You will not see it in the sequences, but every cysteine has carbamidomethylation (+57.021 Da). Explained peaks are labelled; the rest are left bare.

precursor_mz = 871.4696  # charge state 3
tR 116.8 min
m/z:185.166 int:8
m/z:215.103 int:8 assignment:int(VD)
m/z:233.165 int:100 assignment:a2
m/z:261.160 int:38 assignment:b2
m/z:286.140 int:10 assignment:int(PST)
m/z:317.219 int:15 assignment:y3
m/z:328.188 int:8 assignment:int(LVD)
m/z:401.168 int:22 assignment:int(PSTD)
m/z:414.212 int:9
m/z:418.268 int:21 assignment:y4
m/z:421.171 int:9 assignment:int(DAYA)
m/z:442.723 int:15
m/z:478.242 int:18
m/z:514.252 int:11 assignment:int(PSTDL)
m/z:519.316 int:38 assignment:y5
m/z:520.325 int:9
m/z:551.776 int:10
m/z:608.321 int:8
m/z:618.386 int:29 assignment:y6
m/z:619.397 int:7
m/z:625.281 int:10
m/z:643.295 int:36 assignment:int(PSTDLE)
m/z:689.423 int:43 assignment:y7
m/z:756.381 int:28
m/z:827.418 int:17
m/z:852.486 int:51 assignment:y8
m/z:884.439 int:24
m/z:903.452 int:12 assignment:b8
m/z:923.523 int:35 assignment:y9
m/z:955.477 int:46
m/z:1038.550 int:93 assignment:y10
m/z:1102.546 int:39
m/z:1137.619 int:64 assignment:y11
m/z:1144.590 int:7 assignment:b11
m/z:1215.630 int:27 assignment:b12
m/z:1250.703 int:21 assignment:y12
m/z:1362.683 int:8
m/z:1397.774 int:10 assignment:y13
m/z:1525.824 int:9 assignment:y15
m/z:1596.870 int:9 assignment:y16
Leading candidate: FIPSTDLEIAGAFLVDAYAVTTGLK
Assignment confidence: 99%
Not ruled out: none
Intensity explained: 74%
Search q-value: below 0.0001
Precursor neutral mass: 2611.387 Da
Order not fixed by the main ion series: F1-I2, P3-E8, G23-K25

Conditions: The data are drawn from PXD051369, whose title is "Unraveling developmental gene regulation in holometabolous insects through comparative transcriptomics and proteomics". The biological material was derived from Bombyx mori. Conditions of this sample: material: whole animal; time: pupa, day 3 post-pupation; stage: pupa. Digestion was done with trypsin. MS/MS on Orbitrap Exploris 480, fragmentation by HCD.